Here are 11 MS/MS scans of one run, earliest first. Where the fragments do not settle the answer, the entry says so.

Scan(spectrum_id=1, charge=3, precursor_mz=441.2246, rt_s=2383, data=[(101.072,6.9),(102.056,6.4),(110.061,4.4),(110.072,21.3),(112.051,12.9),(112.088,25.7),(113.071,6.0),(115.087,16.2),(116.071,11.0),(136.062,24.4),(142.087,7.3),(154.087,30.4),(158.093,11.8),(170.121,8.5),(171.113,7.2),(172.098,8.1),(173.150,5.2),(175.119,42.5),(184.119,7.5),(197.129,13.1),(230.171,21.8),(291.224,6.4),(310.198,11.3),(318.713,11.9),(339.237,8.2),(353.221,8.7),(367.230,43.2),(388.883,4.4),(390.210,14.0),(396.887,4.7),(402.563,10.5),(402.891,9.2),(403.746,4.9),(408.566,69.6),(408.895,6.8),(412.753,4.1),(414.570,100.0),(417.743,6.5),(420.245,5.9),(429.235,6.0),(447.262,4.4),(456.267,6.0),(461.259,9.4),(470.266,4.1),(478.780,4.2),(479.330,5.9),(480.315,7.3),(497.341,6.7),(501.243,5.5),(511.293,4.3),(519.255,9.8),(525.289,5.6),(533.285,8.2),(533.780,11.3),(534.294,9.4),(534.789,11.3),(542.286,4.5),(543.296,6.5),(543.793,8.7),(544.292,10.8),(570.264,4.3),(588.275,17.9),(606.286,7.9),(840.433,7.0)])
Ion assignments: 175.119 is y1 +R, 390.210 is y3 +SQ, 519.255 is y4 +E, 367.230 is b1 +(tmt)-H, 184.119 is b1^2, 480.315 is b2 +L, 318.713 is b3^2 +R, 158.093 is y1-NH3, 501.243 is y4-H2O, 588.275 is y5-H3PO4, 429.235 is y7-H3PO4^2, 310.198 is b3-NH3^2, 353.221 is b4-H3PO4^2, 417.743 is b5-H3PO4^2, 461.259 is b6-H3PO4^2, 525.289 is b7-H3PO4^2, 339.237 is a1, 408.566 is p-H3PO4^3, 101.072 is immonium Q, 102.056 is immonium E, 110.072 is immonium H, 112.088 is immonium R-NH3, 230.171 is whole tag
Sequence: (tmt)-HLRS(ph)ESQR, very high, 99%
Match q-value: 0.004 | From protein: Guanine nucleotide-binding protein G(z) subunit alpha (Gnaz, O70443) | Taxon: Mus musculus | Neutral mass: 1320.652 Da

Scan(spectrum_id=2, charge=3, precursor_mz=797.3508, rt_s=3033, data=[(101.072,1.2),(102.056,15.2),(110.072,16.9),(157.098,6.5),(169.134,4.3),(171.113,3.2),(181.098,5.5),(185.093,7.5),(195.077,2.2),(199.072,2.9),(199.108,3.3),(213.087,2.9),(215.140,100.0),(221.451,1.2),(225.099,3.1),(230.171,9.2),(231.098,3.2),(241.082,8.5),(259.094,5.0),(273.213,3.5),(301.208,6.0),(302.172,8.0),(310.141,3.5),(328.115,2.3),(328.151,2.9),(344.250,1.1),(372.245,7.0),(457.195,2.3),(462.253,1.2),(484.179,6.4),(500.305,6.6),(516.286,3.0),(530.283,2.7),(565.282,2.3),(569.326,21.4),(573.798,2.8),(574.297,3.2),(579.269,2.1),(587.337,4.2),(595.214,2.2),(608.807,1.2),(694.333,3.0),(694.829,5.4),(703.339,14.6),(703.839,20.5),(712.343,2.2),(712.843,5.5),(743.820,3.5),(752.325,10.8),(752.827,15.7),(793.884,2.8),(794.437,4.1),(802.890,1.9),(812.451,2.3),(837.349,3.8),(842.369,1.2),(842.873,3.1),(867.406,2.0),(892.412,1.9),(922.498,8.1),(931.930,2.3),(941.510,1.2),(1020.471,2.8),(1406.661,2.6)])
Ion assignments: 215.140 is y2 +PV, 302.172 is y3 +S, 301.208 is b1 +(tmt)-A, 372.245 is b2 +A, 500.305 is b3 +Q, 892.412 is b6 +S(ph)PQ, 1020.471 is b7 +Q, 579.269 is b8^2 +H, 752.325 is b12^2, 569.326 is b4-H3PO4, 794.437 is b6-H3PO4, 922.498 is b7-H3PO4, 530.283 is b8-H3PO4^2, 573.798 is b9-H3PO4^2, 703.339 is b12-H3PO4^2, 743.820 is b12-NH3^2, 842.369 is b14-H2O^2, 273.213 is a1, 344.250 is a2, 157.098 is internal SP-CO, 171.113 is internal PT-CO, 181.098 is internal PT-H2O, 185.093 is internal SP, 199.108 is internal PT, 213.087 is internal DP, 225.099 is internal HS, 231.098 is internal TE, 241.082 is internal EE-H2O, 259.094 is internal EE, 310.141 is internal PTE-H2O, 328.151 is internal PTE, 457.195 is internal PTEE, 101.072 is immonium Q, 102.056 is immonium E, 110.072 is immonium H, 230.171 is whole tag, 574.297 is b9-H3PO4^2 iso1, 703.839 is b12-H3PO4^2 iso1, 752.827 is b12^2 iso1
Sequence: (tmt)-AAQS(ph)PQQHSSGDPTEEESPV, very high, 99%
From protein: Monocarboxylate transporter 1 (Slc16a1, P53986) | Taxon: Mus musculus | Neutral mass: 2389.031 Da

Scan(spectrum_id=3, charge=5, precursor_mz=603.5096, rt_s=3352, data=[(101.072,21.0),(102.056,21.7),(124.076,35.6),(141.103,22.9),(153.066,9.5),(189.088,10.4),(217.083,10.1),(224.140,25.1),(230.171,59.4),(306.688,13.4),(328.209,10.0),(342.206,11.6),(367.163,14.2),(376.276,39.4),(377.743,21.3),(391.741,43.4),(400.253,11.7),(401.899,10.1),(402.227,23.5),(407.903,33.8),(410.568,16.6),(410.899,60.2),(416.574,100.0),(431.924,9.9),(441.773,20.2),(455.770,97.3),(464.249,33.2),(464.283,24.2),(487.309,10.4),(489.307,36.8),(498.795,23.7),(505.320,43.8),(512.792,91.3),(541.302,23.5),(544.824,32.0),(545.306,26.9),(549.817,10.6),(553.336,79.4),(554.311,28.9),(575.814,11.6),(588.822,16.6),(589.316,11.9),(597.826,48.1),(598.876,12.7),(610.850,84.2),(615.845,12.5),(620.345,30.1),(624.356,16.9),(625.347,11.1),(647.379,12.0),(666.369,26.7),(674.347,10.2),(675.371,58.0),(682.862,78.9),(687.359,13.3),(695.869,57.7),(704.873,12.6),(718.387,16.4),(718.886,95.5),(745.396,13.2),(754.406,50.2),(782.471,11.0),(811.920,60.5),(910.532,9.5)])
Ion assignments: 376.276 is y1 +K(tmt), 505.320 is y2 +E, 620.345 is y3 +D, 489.307 is y4^2 +K(tmt), 553.336 is y5^2 +Q, 610.850 is y6^2 +D, 675.371 is y7^2 +E, 718.886 is y8^2 +S, 754.406 is y9^2 +A, 811.920 is y10^2 +D, 306.688 is b3^2 +(tmt)-RPE, 342.206 is b4^2 +A, 782.471 is b5 +V, 391.741 is b5^2, 910.532 is b6 +Q, 455.770 is b6^2, 512.792 is b7^2 +N, 487.309 is y2-H2O, 544.824 is y5-NH3^2, 745.396 is y9-H2O^2, 554.311 is b8-H3PO4^2, 597.826 is b9-H3PO4^2, 704.873 is b11-H3PO4^2, 189.088 is internal SE-CO, 217.083 is internal SE, 101.072 is immonium Q, 102.056 is immonium E, 230.171 is whole tag
Sequence: (tmt)-RPEAVQNT(ph)SVDASEDQK(tmt)DEK(tmt), high, 85%; alternatively (tmt)-RPEAVQNTS(ph)VDASEDQK(tmt)DEK(tmt), very low, 15%
Neutral mass: 3012.512 Da

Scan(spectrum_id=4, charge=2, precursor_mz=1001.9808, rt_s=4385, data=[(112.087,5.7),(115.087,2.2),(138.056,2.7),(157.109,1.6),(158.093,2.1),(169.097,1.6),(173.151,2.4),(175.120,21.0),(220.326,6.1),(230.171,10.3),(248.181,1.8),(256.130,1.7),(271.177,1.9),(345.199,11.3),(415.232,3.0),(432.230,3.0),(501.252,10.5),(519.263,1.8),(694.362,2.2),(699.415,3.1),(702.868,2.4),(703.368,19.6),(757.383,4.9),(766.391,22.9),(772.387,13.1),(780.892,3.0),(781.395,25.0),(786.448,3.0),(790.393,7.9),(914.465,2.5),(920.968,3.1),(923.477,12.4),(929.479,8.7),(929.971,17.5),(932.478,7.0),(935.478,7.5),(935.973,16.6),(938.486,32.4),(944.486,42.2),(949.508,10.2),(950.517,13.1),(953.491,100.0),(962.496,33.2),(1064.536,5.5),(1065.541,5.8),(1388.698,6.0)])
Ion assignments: 175.120 is y1 +R, 699.415 is y7, 786.448 is y8 +S, 949.508 is y9 +Y, 1064.536 is y10 +D, 702.868 is y13^2 +PSR, 345.199 is b1 +(tmt)-D, 432.230 is b2 +S, 157.109 is y1-H2O, 158.093 is y1-NH3, 271.177 is y2-NH3, 415.232 is y4-NH3, 932.478 is y9-NH3, 694.362 is y13-NH3^2, 501.252 is b3-H3PO4, 112.087 is immonium R-NH3, 230.171 is whole tag, 1065.541 is y10 iso1
Sequence: (tmt)-DSS(ph)PSRDYSPAVSGLR, moderate, 65%; alternatively (tmt)-DSSPS(ph)RDYSPAVSGLR, very low, 35%
From protein: Microtubule-associated serine/threonine-protein kinase 1 (Mast1, Q9R1L5) | Taxon: Mus musculus | Neutral mass: 2001.947 Da

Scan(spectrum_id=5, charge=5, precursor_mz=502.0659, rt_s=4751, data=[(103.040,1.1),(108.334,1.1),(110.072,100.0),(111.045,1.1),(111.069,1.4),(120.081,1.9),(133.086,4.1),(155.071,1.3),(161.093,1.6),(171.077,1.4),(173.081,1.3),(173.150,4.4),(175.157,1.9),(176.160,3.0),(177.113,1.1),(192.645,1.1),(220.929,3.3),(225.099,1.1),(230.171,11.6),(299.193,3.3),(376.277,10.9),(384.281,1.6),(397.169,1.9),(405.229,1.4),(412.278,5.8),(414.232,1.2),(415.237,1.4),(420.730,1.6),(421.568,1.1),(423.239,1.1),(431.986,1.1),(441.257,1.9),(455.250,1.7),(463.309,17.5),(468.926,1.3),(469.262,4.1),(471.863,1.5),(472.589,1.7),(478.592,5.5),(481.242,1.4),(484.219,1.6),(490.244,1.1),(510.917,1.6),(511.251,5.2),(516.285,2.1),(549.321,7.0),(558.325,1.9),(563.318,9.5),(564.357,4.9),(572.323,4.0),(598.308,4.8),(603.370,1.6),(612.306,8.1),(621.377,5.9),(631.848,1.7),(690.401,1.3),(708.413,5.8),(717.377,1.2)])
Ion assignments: 376.277 is y1 +K(tmt), 463.309 is y2 +S, 564.357 is y3 +T, 621.377 is y4 +G, 708.413 is y5 +S, 423.239 is y6^2 +H, 397.169 is b1 +(tmt)-S(ph), 490.244 is b6^2, 612.306 is b8^2 +PF, 603.370 is y4-H2O, 690.401 is y5-H2O, 414.232 is y6-H2O^2, 412.278 is b2-H3PO4, 441.257 is b6-H3PO4^2, 481.242 is b6-H2O^2, 563.318 is b8-H3PO4^2, 631.848 is b9-H3PO4^2, 225.099 is internal HS, 110.072 is immonium H, 120.081 is immonium F, 230.171 is whole tag
Sequence: (tmt)-S(ph)LPDRTPFHTSLHSGTSK(tmt), high, 95%
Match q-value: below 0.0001 | From protein: Dematin (Dmtn, Q9WV69) | Taxon: Mus musculus | Neutral mass: 2505.293 Da

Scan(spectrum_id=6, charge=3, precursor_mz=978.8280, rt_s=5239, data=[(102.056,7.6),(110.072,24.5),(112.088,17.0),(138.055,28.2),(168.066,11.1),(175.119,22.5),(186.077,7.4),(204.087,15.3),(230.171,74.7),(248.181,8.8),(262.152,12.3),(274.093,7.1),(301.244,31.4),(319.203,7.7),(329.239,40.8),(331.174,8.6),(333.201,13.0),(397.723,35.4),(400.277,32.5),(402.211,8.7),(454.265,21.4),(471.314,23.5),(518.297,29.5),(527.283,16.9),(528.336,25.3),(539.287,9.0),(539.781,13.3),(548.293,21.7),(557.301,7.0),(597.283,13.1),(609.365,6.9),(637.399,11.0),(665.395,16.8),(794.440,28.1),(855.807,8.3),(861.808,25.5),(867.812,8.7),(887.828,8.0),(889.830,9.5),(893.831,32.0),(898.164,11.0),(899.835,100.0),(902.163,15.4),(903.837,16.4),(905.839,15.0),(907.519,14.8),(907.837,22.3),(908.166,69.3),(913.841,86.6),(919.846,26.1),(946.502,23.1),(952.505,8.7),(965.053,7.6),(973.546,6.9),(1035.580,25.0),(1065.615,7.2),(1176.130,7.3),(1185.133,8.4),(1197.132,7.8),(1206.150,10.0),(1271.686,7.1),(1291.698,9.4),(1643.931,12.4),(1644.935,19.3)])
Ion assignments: 175.119 is y1 +R, 262.152 is y2 +S, 329.239 is b1 +(tmt)-V, 400.277 is b2 +A, 471.314 is b3 +A, 528.336 is b4 +G, 665.395 is b5 +H, 333.201 is b5^2, 794.440 is b6 +E, 397.723 is b6^2, 907.519 is b7 +L, 454.265 is b7^2, 1035.580 is b8 +Q, 518.297 is b8^2, 1643.931 is b14, 331.174 is y3-H3PO4, 402.211 is y4-H3PO4, 597.283 is y10-H3PO4^2, 301.244 is a1, 637.399 is a5, 609.365 is internal PLAIVD, 102.056 is immonium E, 110.072 is immonium H, 112.088 is immonium R-NH3, 230.171 is whole tag, 1644.935 is b14 iso1
Sequence: (tmt)-VAAGHELQPLAIVDQRPS(ph)SRAS(ph)SR, low, 45%; alternatively (tmt)-VAAGHELQPLAIVDQRPSS(ph)RAS(ph)SR, low, 40%
From protein: Gap junction alpha-1 protein (Gja1, P23242) | Taxon: Mus musculus | Neutral mass: 2933.462 Da

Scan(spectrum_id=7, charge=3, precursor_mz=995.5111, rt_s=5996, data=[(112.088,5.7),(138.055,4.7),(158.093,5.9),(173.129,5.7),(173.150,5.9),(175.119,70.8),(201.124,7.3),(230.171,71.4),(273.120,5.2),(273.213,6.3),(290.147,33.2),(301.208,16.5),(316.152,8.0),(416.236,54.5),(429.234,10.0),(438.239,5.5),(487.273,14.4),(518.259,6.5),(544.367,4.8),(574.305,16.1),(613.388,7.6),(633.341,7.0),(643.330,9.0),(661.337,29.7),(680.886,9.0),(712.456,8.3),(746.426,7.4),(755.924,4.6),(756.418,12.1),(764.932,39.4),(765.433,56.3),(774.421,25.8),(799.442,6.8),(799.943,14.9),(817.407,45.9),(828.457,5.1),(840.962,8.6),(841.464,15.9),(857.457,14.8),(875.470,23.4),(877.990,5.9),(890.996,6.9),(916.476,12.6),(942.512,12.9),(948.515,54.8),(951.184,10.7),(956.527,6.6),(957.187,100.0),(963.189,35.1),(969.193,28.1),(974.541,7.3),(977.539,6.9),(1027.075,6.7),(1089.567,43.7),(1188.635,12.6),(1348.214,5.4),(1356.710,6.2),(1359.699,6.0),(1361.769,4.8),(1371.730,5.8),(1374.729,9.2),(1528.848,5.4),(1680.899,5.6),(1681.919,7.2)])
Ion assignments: 175.119 is y1 +R, 290.147 is y2 +D, 518.259 is y4 +VE, 817.407 is y7 +PTT, 916.476 is y8 +V, 680.886 is y10^2 +SK(tmt), 1528.848 is y12 +PA, 764.932 is y12^2, 301.208 is b1 +(tmt)-A, 416.236 is b2 +D, 487.273 is b3 +A, 574.305 is b4 +S, 661.337 is b5 +S, 774.421 is b6 +L, 875.470 is b7 +T, 974.541 is b8 +V, 1089.567 is b9 +D, 1188.635 is b10 +V, 158.093 is y1-NH3, 273.120 is y2-NH3, 755.924 is y12-H2O^2, 799.442 is y13-H3PO4^2, 643.330 is b5-H2O, 756.418 is b6-H2O, 857.457 is b7-H2O, 956.527 is b8-H2O, 273.213 is a1, 633.341 is a5, 746.426 is a6, 173.129 is internal SL-CO, 201.124 is internal SL, 316.152 is internal TVD, 429.234 is internal LTVD, 544.367 is internal SK(tmt)V, 613.388 is internal PASK(tmt), 712.456 is internal PASK(tmt)V, 112.088 is immonium R-NH3, 230.171 is whole tag, 765.433 is y12^2 iso1
Sequence: (tmt)-ADASSLTVDVTS(ph)PASK(tmt)VPTTVEDR, very high, 98%
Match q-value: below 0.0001 | From protein: Golgi reassembly-stacking protein 2 (Gorasp2, Q99JX3) | Taxon: Mus musculus | Neutral mass: 2983.511 Da

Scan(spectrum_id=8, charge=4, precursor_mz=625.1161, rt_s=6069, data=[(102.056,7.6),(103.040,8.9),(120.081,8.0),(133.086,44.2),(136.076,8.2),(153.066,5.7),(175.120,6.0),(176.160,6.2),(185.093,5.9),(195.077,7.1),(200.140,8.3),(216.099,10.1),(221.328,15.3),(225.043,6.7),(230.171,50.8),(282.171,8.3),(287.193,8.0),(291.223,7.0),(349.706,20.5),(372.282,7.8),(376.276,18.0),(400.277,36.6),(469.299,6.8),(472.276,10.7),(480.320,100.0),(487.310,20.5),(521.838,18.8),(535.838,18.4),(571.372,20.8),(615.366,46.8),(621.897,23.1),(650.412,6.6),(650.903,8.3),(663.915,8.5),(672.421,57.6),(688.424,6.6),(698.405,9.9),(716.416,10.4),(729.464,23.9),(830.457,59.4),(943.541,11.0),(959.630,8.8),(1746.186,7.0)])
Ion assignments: 376.276 is y1 +K(tmt), 959.630 is y4 +PEK(tmt), 480.320 is y4^2, 287.193 is b1 +(tmt)-G, 400.277 is b2 +I, 487.310 is b3 +S, 615.366 is b4 +Q, 716.416 is b5 +T, 830.457 is b6 +N, 943.541 is b7 +L, 521.838 is y5-H3PO4^2, 571.372 is y6-H3PO4^2, 621.897 is y7-H3PO4^2, 672.421 is y8-H3PO4^2, 469.299 is b3-H2O, 698.405 is b5-H2O, 372.282 is a2, 688.424 is a5, 216.099 is internal SQ, 102.056 is immonium E, 230.171 is whole tag
Sequence: (tmt)-GISQTNLITTVT(ph)PEK(tmt)K(tmt), very high, 99%
Neutral mass: 2496.435 Da

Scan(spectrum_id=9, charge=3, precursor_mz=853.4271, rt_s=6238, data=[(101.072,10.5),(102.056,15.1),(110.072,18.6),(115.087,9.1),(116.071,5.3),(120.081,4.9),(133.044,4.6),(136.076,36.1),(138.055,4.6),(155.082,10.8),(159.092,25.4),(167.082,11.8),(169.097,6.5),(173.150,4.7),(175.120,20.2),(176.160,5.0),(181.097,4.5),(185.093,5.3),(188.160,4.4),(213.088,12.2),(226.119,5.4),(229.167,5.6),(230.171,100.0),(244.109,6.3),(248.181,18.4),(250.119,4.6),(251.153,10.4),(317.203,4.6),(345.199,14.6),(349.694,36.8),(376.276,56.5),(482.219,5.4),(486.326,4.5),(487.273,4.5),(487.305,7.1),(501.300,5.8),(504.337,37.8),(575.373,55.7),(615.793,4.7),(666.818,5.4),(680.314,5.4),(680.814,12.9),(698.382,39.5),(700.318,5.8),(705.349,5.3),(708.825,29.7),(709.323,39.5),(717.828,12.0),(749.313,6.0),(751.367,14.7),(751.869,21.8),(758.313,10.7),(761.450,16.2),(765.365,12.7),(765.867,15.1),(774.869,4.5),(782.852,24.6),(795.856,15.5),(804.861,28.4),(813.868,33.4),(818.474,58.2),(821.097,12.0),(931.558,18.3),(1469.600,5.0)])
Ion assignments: 376.276 is y1 +K(tmt), 504.337 is y2 +Q, 575.373 is y3 +A, 761.450 is y4 +W, 818.474 is y5 +G, 931.558 is y6 +L, 345.199 is b1 +(tmt)-D, 501.300 is b2 +R, 251.153 is b2^2, 486.326 is y2-H2O, 487.305 is y2-NH3, 698.382 is b4-H3PO4, 349.694 is b4-H3PO4^2, 615.793 is b9-H3PO4^2, 680.314 is b10-H3PO4^2, 708.825 is b11-H3PO4^2, 765.365 is b12-H3PO4^2, 317.203 is a1, 167.082 is internal PS-H2O, 185.093 is internal PS, 244.109 is internal GW, 101.072 is immonium Q, 102.056 is immonium E, 133.044 is immonium C(cam), 159.092 is immonium W, 230.171 is whole tag, 709.323 is b11-H3PO4^2 iso1, 765.867 is b12-H3PO4^2 iso1
Sequence: (tmt)-DRQS(ph)PSTC(cam)SEGLLGWAQK(tmt), very high, 98%
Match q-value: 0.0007 | From protein: 182 kDa tankyrase-1-binding protein (Tnks1bp1, P58871) | Taxon: Mus musculus | Neutral mass: 2557.259 Da

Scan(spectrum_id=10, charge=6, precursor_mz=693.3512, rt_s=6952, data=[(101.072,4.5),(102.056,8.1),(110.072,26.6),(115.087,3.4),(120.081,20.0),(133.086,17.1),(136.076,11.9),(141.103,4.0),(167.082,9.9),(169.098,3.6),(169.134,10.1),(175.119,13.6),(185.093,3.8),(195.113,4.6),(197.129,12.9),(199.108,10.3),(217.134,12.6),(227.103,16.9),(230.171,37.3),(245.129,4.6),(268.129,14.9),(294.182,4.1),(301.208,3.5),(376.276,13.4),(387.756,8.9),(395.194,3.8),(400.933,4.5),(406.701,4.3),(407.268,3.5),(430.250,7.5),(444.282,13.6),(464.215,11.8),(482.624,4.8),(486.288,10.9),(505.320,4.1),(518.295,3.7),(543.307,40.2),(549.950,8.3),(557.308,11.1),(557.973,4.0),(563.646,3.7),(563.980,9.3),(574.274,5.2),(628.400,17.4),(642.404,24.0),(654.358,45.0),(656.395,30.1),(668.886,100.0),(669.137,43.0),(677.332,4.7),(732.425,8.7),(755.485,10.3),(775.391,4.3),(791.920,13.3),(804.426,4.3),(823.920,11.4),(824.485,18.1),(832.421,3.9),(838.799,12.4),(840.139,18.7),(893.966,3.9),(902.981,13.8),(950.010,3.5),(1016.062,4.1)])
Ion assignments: 175.119 is y1 +R, 557.308 is y5, 654.358 is y6 +P, 677.332 is y13^2, 775.391 is y15^2 +PV, 823.920 is y16^2 +P, 301.208 is b1 +(tmt)-A, 486.288 is b3 +GQ, 543.307 is b4 +G, 656.395 is b5 +I, 824.485 is b7 +PA, 791.920 is y16-CH4SO^2, 628.400 is a5, 294.182 is internal PPV, 395.194 is internal APPE, 407.268 is internal PPVL, 101.072 is immonium Q, 102.056 is immonium E, 110.072 is immonium H, 120.081 is immonium F, 230.171 is whole tag
Sequence: (tmt)-AGQGIPAPPEASPTAVPEPST(ph)PFPPVLASGM(ox)SHPPPTSR, low, 40%; alternatively (tmt)-AGQGIPAPPEAS(ph)PTAVPEPSTPFPPVLASGM(ox)SHPPPTSR, very low, 30%; alternatively (tmt)-AGQGIPAPPEASPTAVPEPS(ph)TPFPPVLASGM(ox)SHPPPTSR, very low, 15%
From protein: UV excision repair protein RAD23 homolog A (Rad23a, P54726) | Taxon: Mus musculus | Neutral mass: 4154.064 Da

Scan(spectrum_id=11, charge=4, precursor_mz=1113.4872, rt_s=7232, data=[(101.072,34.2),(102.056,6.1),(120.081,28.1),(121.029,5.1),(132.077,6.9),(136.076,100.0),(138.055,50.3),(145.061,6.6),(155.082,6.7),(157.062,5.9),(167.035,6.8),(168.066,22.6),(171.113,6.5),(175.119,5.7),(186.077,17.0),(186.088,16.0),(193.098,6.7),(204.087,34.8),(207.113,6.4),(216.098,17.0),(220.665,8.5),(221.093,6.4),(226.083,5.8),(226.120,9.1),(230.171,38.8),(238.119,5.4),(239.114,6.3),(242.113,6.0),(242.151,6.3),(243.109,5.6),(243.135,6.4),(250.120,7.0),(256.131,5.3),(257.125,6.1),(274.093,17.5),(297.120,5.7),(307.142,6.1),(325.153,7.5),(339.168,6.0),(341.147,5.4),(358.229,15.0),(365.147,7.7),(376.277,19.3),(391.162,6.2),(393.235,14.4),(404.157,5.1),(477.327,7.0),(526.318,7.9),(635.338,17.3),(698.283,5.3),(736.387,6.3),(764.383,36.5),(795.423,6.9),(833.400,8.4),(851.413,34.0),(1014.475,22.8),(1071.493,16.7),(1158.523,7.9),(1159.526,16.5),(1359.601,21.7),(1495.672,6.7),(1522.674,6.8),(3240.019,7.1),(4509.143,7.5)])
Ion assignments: 393.235 is b1 +(tmt)-Y, 635.338 is b3 +NQ, 764.383 is b4 +E, 851.413 is b5 +S, 1014.475 is b6 +Y, 1071.493 is b7 +G, 1158.523 is b8 +S, 1359.601 is b11 +SGG, 1522.674 is b12 +Y, 242.151 is y2-H2O, 243.135 is y2-NH3, 833.400 is b5-H2O, 736.387 is a4, 238.119 is internal GPT-H2O, 242.113 is internal PSG, 256.131 is internal GPT, 339.168 is internal PSGP, 365.147 is internal SGGY, 101.072 is immonium Q, 102.056 is immonium E, 120.081 is immonium F, 136.076 is immonium Y, 230.171 is whole tag
Sequence: (tmt)-YNQESYGSSGGYSQQANLGPTSDEFGQQPSGPTS(ph)FNNQI, very low, 25%; alternatively (tmt)-YNQESYGSSGGYSQQANLGPTSDEFGQQPS(ph)GPTSFNNQI, very low, 20%; alternatively (tmt)-YNQESYGSSGGYSQQANLGPTSDEFGQQPSGPT(ph)SFNNQI, very low, 10%
Neutral mass: 4449.920 Da

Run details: The specimen is from Mus musculus. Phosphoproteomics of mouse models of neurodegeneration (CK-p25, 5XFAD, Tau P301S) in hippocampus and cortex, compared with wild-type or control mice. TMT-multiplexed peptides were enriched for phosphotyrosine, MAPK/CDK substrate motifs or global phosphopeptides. Sample conditions: method: TMT labelled, phosphopeptide enrichment, LC-MS/MS. Protease for the digest: trypsin. The method of fragmentation was HCD.